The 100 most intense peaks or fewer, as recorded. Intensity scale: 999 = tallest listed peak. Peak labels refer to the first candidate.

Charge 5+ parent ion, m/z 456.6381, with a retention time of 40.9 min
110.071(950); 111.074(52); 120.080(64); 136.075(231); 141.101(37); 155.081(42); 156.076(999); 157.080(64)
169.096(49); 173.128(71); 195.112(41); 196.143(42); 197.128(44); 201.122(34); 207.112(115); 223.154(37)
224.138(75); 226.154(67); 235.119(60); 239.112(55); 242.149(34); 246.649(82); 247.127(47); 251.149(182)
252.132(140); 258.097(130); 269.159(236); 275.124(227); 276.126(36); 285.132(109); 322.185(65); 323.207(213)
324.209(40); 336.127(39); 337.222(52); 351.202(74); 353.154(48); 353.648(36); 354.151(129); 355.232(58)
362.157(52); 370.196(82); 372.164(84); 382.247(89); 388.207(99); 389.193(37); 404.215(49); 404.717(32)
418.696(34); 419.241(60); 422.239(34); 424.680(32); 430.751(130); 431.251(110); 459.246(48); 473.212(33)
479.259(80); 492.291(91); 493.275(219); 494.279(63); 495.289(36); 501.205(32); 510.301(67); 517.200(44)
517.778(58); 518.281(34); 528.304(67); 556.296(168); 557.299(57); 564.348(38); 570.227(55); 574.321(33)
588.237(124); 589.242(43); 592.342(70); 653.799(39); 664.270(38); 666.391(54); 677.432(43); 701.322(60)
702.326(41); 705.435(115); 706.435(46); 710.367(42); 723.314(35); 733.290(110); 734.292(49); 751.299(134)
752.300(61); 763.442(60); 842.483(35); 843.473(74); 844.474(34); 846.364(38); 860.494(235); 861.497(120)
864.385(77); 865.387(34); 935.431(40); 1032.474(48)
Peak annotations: 156.08 (y_1+), 110.07 (imm(H)), 269.16 (y_2+), 860.49 (y_8+), 136.08 (imm(Y)), 275.12 (int HH), 493.28 (y_4-NH3+), 251.15 (y_2-H2O+), 556.30 (int PALHH), 252.13 (int PPG), 430.75 (y_8++), 861.50 (y_8+ isotope), 431.25 (y_8++ isotope), 285.13 (int FH), 388.21 (int LHH), 492.29 (y_4-H2O+), 382.25 (y_3+), 372.16 (int SFH), 479.26 (int PPGVQ), 864.39 (b_7+), 351.20 (int PPGV), 843.47 (y_8-NH3+), 173.13 (a_2+), 592.34 (y_5-NH3+), 510.30 (y_4+), 322.19 (int ALH), 120.08 (imm(F)), 157.08 (y_1+ isotope), 494.28 (y_4-NH3+ isotope), 419.24 (int PALH), 235.12 (int HP), 763.44 (y_7+), 701.32 (b_6+), 355.23 (int QLL), 557.30 (int PALHH isotope), 239.11 (int HT), 666.39 (y_6+), 111.07 (imm(H) isotope), 169.10 (int PA), 459.25 (int ALHH), 1032.47 (b_9+), 247.13 (int HH-CO), 517.20 (int HTDY), 155.08 (int PG), 195.11 (int PP), 702.33 (b_6+ isotope), 141.10 (int PA-CO), 389.19 (int HPPG), 276.13 (int HH isotope), 495.29 (int PGVQL), 844.47 (y_8-NH3+ isotope), 201.12 (b_2+), 422.24 (y_8-NH3++), 865.39 (b_7+ isotope), 242.15 (int QL), 473.21 (int SFHT), 501.21 (int FHTD)
ID: LSFHTDYPALHHPPGVQLLH - 99%
Formula: C107H155N29O27 | Calculated monoisotopic mass: 2278.1647 Da | Error: -4.6 ppm | Protein: Gamma-butyrobetaine dioxygenase (BBOX1, O75936) | Taxon: Homo sapiens | Observed mass: 2278.154 Da

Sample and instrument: The sample under study is from Homo sapiens. Frag. method: HCD.